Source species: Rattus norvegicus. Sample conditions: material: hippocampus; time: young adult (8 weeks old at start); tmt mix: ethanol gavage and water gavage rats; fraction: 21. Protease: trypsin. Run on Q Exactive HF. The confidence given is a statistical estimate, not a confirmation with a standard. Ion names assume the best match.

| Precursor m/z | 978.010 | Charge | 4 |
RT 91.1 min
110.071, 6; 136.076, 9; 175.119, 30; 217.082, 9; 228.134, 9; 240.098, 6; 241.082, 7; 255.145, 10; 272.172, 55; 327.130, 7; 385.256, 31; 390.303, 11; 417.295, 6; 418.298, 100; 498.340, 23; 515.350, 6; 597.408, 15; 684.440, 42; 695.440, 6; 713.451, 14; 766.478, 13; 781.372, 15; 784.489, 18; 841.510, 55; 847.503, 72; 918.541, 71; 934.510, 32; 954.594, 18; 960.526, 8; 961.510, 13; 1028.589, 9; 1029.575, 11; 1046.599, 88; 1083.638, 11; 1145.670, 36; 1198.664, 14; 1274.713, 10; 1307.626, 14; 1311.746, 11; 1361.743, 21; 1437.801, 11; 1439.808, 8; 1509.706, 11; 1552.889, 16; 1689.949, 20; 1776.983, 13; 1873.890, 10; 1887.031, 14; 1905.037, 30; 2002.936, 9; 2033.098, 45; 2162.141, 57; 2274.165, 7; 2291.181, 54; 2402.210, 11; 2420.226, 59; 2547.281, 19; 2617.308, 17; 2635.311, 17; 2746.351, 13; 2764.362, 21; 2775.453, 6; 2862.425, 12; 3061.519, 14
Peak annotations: imm H at 110.071, imm Y at 136.076, y1 at 175.119, internal SE at 217.082, internal VQ at 228.134, y2-17 at 255.145, y2 at 272.172, y3 at 385.256, a1 at 390.303, b1 at 418.298, y4 at 498.340, b2 at 515.350, y5 at 597.408, y6 at 684.440, b4-18 at 695.440, b4 at 713.451, b5-18 at 766.478, b5 at 784.489, b6 at 841.510, y7 at 847.503, y8 at 918.541, b7 at 954.594, y9-18 at 1028.589, y9-17 at 1029.575, y9 at 1046.599, b8 at 1083.638, y10 at 1145.670, b9 at 1198.664, y11 at 1274.713, b10 at 1311.746, y12 at 1361.743, b11 at 1439.808, b12 at 1552.889, b13 at 1689.949, b14 at 1776.983, b15-18 at 1887.031, b15 at 1905.037, b16 at 2033.098, b17 at 2162.141, b18-17 at 2274.165, b18 at 2291.181, b19-18 at 2402.210, b19 at 2420.226, b21-18 at 2617.308, b21 at 2635.311, b22-18 at 2746.351, b22 at 2764.362
Putative IDs:
- (+304.21)-LPPTAGLEDLQIHSQQEEEQSEVQAYSVLLPR [99%]
Formula: C165[13C]7H275N43[15N]2O58
Share of listed intensity explained: 86%
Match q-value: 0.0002
Precursor neutral mass: 3908.011 Da
Residues the ladder does not order: P3-T4